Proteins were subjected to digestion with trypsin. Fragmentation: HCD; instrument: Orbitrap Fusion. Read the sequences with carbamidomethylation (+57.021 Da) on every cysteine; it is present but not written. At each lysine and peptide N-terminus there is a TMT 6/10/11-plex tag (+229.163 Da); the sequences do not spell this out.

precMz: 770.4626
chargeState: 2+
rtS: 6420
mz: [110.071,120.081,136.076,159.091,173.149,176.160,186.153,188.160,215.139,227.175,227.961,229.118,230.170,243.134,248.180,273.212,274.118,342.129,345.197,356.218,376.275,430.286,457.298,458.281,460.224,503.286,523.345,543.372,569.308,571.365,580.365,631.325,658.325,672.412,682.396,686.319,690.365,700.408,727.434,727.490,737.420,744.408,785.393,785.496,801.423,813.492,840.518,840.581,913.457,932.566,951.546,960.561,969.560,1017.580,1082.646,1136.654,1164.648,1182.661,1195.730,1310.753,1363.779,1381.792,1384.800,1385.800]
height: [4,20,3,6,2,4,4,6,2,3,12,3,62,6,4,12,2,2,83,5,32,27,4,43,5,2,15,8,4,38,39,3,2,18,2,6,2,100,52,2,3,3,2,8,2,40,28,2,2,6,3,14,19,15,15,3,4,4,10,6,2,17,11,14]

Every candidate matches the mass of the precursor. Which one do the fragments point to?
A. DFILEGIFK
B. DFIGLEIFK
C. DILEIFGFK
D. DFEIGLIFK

Option C, DILEIFGFK. Matched b and y ions per candidate: 6 for A, 6 for B, 16 for C and 6 for D.

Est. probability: 99%
Labelled peaks:
120.081: imm(F)
215.139: LE-CO internal
227.175: IL internal
230.170: cleaved tag
243.134: LE internal
345.197: b1
356.218: ILE internal
376.275: y1
430.286: a2
458.281: b2
503.286: LEIF internal
523.345: y2
543.372: a3
571.365: b3
580.365: y3
672.412: a4
682.396: b4-H2O
700.408: b4
727.434: y4
785.496: a5
813.492: b5
840.518: y5
932.566: a6
951.546: y6-H2O
960.561: b6
969.560: y6
1017.580: b7
1082.646: y7
1136.654: a8
1164.648: b8
1195.730: y8